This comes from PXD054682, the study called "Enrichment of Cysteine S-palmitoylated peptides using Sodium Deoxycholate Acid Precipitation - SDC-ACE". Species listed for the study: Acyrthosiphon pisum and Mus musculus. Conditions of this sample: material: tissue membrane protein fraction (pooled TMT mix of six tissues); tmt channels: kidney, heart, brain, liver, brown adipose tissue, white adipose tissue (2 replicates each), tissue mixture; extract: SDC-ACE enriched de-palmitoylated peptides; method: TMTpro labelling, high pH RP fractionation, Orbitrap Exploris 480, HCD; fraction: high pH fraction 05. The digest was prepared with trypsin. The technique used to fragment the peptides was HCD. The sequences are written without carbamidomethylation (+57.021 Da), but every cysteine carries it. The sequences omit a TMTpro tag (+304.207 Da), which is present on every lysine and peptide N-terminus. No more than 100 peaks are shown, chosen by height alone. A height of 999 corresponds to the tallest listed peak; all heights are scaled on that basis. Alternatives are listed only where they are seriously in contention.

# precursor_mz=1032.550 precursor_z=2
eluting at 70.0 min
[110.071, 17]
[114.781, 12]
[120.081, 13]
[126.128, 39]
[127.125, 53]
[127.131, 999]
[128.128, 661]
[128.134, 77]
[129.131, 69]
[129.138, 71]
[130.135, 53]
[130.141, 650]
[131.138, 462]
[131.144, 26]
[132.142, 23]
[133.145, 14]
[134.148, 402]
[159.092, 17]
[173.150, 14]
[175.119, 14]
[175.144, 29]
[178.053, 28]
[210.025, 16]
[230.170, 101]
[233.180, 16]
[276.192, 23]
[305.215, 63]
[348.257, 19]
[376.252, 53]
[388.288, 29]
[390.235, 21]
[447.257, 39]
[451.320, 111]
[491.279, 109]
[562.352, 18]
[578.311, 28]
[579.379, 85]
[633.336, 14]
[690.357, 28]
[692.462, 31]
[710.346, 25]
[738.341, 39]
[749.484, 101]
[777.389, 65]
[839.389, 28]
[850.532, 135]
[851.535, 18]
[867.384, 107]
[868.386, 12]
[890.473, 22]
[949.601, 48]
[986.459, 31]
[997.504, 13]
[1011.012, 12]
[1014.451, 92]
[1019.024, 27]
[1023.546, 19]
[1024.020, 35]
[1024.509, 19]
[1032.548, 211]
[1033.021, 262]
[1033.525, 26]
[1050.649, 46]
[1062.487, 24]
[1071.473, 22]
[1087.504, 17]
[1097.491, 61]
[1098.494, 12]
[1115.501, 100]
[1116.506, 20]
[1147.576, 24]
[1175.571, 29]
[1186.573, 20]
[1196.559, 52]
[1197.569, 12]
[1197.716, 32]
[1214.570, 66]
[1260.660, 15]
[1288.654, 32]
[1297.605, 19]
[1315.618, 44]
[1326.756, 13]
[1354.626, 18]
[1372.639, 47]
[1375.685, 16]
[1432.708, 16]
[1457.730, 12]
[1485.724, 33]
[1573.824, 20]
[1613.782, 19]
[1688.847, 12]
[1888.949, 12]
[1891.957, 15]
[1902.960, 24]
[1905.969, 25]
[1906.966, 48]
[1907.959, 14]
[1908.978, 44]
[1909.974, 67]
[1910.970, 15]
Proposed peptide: ADSCEFTVTGLQK
Estimated confidence: high
Molecular formula: C77[13C]14H148N18[15N]4O29S
Explained intensity: 81%
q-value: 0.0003
Protein match: Titin (Ttn, A2ASS6)
Measured neutral mass: 2063.085 Da
Stretches of unproven order: none
Peak assignments:
  120.081 F immonium
  126.128 reporter ion
  127.125 reporter ion
  127.131 reporter ion
  128.128 reporter ion
  128.134 reporter ion
  129.131 reporter ion
  129.138 reporter ion
  130.135 reporter ion
  130.141 reporter ion
  131.138 reporter ion
  131.144 reporter ion
  132.142 reporter ion
  133.145 reporter ion
  134.148 reporter ion
  305.215 cleaved tag
  348.257 a1
  376.252 b1
  451.320 y1
  491.279 b2
  562.352 y2-NH3
  578.311 b3
  579.379 y2
  692.462 y3
  710.346 a4
  738.341 b4
  749.484 y4
  839.389 a5
  850.532 y5
  851.535 y5 M+1
  867.384 b5
  868.386 b5 M+1
  949.601 y6
  986.459 a6
  1014.451 b6
  1023.546 p-H2O++
  1032.548 p++
  1050.649 y7
  1087.504 a7
  1097.491 b7-H2O
  1098.494 b7-H2O M+1
  1115.501 b7
  1116.506 b7 M+1
  1186.573 a8
  1196.559 b8-H2O
  1197.569 b8-H2O M+1
  1197.716 y8
  1214.570 b8
  1297.605 b9-H2O
  1315.618 b9
  1326.756 y9
  1354.626 b10-H2O
  1372.639 b10
  1457.730 a11
  1485.724 b11
  1573.824 y11
  1613.782 b12
  1688.847 y12